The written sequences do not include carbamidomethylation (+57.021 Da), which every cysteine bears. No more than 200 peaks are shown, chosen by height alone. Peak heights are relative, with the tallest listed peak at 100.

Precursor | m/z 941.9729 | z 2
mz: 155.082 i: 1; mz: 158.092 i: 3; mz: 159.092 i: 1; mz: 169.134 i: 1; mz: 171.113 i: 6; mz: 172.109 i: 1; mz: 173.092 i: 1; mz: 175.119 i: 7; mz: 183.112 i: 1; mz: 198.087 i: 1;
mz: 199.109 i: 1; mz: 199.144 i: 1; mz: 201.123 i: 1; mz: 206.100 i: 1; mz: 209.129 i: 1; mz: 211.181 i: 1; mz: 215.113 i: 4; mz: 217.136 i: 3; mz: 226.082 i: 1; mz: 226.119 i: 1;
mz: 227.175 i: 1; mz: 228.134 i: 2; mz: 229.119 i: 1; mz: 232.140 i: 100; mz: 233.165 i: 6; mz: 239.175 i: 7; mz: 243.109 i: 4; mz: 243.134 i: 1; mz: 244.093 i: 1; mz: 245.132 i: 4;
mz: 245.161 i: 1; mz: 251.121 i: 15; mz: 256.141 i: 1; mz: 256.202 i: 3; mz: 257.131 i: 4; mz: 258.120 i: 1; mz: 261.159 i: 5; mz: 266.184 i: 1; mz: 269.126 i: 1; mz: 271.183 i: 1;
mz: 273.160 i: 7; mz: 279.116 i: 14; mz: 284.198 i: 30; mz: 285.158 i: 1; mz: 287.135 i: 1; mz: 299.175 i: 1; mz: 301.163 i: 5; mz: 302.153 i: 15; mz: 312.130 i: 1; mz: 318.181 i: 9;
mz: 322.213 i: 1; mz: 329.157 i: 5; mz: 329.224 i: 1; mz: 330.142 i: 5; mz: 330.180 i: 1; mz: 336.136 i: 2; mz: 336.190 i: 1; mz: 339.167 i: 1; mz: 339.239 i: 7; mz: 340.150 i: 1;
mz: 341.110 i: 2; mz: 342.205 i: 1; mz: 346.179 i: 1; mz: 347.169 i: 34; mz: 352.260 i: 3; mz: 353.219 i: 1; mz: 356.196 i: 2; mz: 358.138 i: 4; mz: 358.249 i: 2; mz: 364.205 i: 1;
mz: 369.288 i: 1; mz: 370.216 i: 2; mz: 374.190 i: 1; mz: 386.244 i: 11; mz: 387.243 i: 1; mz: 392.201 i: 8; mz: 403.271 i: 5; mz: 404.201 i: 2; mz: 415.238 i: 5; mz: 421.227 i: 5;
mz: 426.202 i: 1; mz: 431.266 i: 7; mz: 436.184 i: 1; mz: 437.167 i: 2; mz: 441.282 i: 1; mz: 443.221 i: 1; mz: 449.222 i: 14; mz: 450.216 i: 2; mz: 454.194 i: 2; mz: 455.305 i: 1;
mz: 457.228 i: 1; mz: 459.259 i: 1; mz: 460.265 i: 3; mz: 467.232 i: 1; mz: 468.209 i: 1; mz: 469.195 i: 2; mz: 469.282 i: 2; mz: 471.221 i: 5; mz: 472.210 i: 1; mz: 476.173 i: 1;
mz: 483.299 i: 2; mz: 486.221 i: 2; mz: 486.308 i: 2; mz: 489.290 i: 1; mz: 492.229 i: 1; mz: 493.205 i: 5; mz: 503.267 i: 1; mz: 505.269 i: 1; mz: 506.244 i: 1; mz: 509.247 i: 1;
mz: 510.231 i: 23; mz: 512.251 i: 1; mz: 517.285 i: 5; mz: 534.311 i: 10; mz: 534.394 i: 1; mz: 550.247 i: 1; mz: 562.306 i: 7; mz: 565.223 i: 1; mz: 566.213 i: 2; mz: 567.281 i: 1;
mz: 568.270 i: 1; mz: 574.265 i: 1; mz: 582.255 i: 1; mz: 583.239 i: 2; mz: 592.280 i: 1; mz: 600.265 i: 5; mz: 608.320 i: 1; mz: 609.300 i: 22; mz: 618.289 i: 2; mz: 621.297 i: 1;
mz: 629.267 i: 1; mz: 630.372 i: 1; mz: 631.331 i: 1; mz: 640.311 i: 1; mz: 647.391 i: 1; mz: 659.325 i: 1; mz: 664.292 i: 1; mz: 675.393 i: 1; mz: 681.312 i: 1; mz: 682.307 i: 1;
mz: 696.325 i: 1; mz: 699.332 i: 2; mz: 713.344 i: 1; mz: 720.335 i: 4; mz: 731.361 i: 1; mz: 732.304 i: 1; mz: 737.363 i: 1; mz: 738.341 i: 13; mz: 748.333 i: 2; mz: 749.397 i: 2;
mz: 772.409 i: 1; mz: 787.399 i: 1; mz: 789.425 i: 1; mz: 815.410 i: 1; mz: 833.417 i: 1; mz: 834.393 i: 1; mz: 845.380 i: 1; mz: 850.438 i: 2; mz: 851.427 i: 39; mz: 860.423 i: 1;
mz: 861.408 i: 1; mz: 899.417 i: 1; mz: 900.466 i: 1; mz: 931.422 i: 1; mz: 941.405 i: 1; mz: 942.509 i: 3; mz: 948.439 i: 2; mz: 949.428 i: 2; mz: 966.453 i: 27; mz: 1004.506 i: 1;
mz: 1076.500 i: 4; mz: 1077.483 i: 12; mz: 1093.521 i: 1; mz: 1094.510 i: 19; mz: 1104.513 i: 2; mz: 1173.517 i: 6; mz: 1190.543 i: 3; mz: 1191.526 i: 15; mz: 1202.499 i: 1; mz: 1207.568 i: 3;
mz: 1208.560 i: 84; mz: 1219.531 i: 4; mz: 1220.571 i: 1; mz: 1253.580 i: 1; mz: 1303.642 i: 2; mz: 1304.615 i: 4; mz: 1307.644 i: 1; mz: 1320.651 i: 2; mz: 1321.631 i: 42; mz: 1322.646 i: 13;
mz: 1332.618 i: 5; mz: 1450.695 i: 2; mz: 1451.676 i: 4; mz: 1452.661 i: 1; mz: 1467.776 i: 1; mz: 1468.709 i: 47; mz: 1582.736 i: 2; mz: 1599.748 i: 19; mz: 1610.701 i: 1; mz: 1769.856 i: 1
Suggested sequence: LGIMFINQDLEVYN[+0.9840]GR
How sure: 99%
Molecular formula: C84H131N21O26S
Calculated monoisotopic mass: 1881.9295 Da
Mass error: +0.9 ppm
Bond coverage: 15 of 15
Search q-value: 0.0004
Observed mass: 1881.931 Da
Peak assignments: 158.092 y1-NH3, 171.113 b2, 175.119 y1, 201.123 internal DL-CO, 215.113 y2-NH3, 217.136 internal IM-CO, 228.134 internal IN, 229.119 internal DL, 232.140 y2, 233.165 internal FI-CO, 243.109 internal NQ, 243.134 internal LE, 244.093 internal QD, 245.132 internal IM, 251.121 internal MF-CO, 256.202 a3, 261.159 internal FI, 266.184 b3-H2O, 279.116 internal MF, 284.198 b3, 302.153 internal GIM, 329.157 y3-H2O, 330.142 y3-NH3, 342.205 internal LEV, 347.169 y3, 358.138 internal NQD, 387.243 a4, 392.201 internal IMF, 415.238 b4, 449.222 internal GIMF, 457.228 internal DLEV, 471.221 internal INQD, 486.221 internal QDLE, 493.205 y4-NH3, 505.269 internal LEVY, 506.244 internal MFIN, 510.231 y4, 534.311 a5, 562.306 b5, 609.300 y5, 647.391 a6, 675.393 b6, 720.335 y6-H2O, 738.341 y6, 772.409 b7-NH3, 833.417 y7-H2O, 834.393 y7-NH3, 851.427 y7, 900.466 b8-NH3, 948.439 y8-H2O, 949.428 y8-NH3, 966.453 y8, 1076.500 y9-H2O, 1077.483 y9-NH3, 1094.510 y9, 1190.543 y10-H2O, 1191.526 y10-NH3, 1208.560 y10, 1304.615 y11-NH3, 1321.631 y11, 1322.646 y11 M+1, 1450.695 y12-H2O, 1451.676 y12-NH3, 1468.709 y12, 1599.748 y13, 1769.856 y15

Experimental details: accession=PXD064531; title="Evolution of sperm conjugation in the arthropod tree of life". Proteins were cut into peptides with trypsin. The measurements were made on Orbitrap Fusion Lumos.